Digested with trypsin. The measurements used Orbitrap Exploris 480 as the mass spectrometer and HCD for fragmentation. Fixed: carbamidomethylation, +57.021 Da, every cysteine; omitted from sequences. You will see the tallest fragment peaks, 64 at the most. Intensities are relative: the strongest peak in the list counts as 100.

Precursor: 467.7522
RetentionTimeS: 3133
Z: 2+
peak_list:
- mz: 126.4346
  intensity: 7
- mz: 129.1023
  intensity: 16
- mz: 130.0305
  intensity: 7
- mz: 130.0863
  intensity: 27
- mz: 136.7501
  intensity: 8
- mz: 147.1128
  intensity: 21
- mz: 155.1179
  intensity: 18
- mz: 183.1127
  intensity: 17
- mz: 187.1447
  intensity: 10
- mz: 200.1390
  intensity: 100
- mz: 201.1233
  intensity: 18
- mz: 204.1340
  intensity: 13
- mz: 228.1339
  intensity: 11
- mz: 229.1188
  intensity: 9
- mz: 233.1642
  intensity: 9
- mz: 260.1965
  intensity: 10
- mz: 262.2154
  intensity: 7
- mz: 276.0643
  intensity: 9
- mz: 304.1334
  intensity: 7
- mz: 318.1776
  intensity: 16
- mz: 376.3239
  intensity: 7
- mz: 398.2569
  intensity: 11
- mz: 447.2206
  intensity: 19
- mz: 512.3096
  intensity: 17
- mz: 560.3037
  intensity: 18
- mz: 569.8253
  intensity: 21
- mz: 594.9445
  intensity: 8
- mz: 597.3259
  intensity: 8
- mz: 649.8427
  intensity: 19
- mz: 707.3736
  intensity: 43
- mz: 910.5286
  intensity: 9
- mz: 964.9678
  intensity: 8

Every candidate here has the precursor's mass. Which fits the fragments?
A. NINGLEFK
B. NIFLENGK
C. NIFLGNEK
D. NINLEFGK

The answer is NIFLENGK, option B.

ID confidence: 99%
Peak identities: {"147.11": "y(1)", "204.13": "y(2)", "318.18": "y(3)", "447.22": "y(4)", "560.30": "y(5)", "707.37": "y(6)", "228.13": "b(2)", "129.10": "y(1)-18", "130.09": "y(1)-17", "200.14": "a(2)"}